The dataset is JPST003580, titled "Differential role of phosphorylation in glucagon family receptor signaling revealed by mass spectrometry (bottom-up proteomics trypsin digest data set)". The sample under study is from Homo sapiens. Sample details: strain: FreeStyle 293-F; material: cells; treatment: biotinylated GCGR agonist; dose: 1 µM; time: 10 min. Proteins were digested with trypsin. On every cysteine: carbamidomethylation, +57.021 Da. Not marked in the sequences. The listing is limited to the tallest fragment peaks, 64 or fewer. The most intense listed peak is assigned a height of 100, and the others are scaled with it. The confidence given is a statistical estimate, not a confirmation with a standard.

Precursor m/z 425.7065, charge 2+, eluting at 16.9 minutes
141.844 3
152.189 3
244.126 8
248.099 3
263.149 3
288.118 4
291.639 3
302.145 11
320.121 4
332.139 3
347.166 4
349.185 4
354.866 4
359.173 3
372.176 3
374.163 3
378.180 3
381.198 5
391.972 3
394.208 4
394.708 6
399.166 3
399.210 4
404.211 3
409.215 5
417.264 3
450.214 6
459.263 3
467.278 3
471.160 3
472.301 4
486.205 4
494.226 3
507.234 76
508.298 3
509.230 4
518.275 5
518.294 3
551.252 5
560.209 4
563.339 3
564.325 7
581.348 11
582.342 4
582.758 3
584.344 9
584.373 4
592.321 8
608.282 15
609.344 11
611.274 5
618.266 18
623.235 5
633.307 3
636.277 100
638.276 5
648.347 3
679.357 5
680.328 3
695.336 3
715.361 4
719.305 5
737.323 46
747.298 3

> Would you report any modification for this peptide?
No, none to report.

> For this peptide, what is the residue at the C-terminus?
Arginine, written R.

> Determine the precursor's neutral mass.
In daltons, 849.398, from (m/z − 1.00728) × 2.

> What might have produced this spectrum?
LTEGMSGR [0.99]

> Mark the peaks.
int. TEG 288.118
y3-NH3 302.145
y4 450.214
y5 507.234
y6-H2O 618.266
y6 636.277
y7-H2O 719.305
y7 737.323